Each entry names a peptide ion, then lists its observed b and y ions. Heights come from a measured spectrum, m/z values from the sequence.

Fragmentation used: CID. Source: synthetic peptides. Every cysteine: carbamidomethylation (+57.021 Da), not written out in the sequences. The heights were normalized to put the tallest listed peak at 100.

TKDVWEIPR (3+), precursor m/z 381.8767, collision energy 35
136.5895; 2 = y2²⁺
173.0921; 1 = b3²⁺
175.1190; 8 = y1
193.1315; 4 = y3²⁺
230.1499; 3 = b2
257.6528; 5 = y4²⁺
272.1717; 57 = y2
315.6659; 100 = b5²⁺
345.1768; 1 = b3
350.6925; 8 = y5²⁺
385.2558; 1 = y3
400.2267; 1 = y6²⁺
436.7292; 21 = b7²⁺
444.2453; 9 = b4
457.7402; 2 = y7²⁺
485.2556; 1 = b8²⁺
514.2984; 58 = y4
521.7877; 1 = y8²⁺
630.3246; 12 = b5
700.3777; 1 = y5
759.3672; 14 = b6
799.4461; 1 = y6
872.4512; 1 = b7

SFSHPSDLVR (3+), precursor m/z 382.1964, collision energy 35
175.1190; 5 = y1
194.1394; 1 = y3²⁺
230.1030; 1 = b4²⁺
235.1077; 77 = b2
274.1874; 6 = y2
295.1689; 1 = y5²⁺
343.6952; 100 = y6²⁺
387.2714; 6 = y3
412.2247; 9 = y7²⁺
436.2009; 4 = b8²⁺
459.1987; 14 = b4
485.7351; 18 = b9²⁺
502.2984; 8 = y4
556.2514; 1 = b5
589.3304; 3 = y5
643.2834; 1 = b6
686.3832; 59 = y6
758.3104; 1 = b7
823.4421; 1 = y7
871.3945; 1 = b8

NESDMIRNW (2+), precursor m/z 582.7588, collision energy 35
205.0972; 13 = y1
244.0928; 36 = b2
294.6663; 2 = y4²⁺
319.1401; 15 = y2
331.1248; 8 = b3
360.1865; 2 = y5²⁺
423.6924; 3 = b7²⁺
446.1518; 11 = b4
461.2160; 4 = y7²⁺
475.2412; 100 = y3
480.7138; 24 = b8²⁺
525.7373; 27 = y8²⁺
577.1923; 2 = b5
588.3253; 15 = y4
690.2763; 29 = b6
719.3657; 20 = y5
834.3927; 26 = y6
846.3774; 27 = b7
921.4247; 92 = y7
960.4203; 22 = b8
1050.4673; 1 = y8

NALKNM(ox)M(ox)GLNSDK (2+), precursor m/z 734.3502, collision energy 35
262.1397; 6 = y2
299.1714; 33 = b3
317.1638; 1 = y6²⁺
349.1718; 16 = y3
418.1937; 1 = b7²⁺
427.2664; 7 = b4
463.2147; 26 = y4
464.1992; 5 = y8²⁺
503.2464; 1 = b9²⁺
521.2206; 3 = y9²⁺
541.3093; 12 = b5
560.2679; 5 = b10²⁺
576.2988; 10 = y5
585.2681; 37 = y10²⁺
603.7839; 3 = b11²⁺
633.3203; 34 = y6
641.8101; 96 = y11²⁺
661.2974; 30 = b12²⁺
677.3287; 15 = y12²⁺
780.3557; 12 = y7
835.3801; 7 = b7
892.4016; 5 = b8
927.3911; 16 = y8
1005.4856; 12 = b9
1041.4340; 100 = y9
1119.5286; 16 = b10
1169.5289; 31 = y10
1206.5605; 6 = b11
1282.6130; 4 = y11
1321.5875; 24 = b12
1353.6501; 1 = y12

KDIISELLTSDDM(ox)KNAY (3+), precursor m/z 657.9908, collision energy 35
244.1292; 1 = b2
253.1183; 2 = y2
279.1683; 60 = b5²⁺
357.2133; 1 = b3
367.1612; 1 = y3
379.1629; 1 = y6²⁺
400.2316; 1 = b7²⁺
436.6764; 1 = y7²⁺
456.7737; 1 = b8²⁺
470.2973; 1 = b4
480.1924; 1 = y8²⁺
495.2562; 1 = y4
507.2975; 4 = b9²⁺
530.7162; 1 = y9²⁺
550.8135; 1 = b10²⁺
557.3293; 1 = b5
587.2582; 1 = y10²⁺
608.3270; 2 = b11²⁺
642.2916; 1 = y5
686.3719; 1 = b6
708.3216; 1 = y12²⁺
739.3582; 1 = b13²⁺
751.8376; 1 = y13²⁺
757.3185; 1 = y6
799.4560; 3 = b7
803.4056; 3 = b14²⁺
808.3796; 4 = y14²⁺
860.4271; 13 = b15²⁺
872.3455; 1 = y7
895.9457; 100 = b16²⁺
912.5400; 3 = b8
922.4351; 12 = y16²⁺
959.3775; 1 = y8
1013.5878; 1 = b9
1060.4252; 1 = y9
1100.6198; 1 = b10
1173.5093; 1 = y10
1215.6467; 1 = b11
1330.6737; 1 = b12
1477.7091; 1 = b13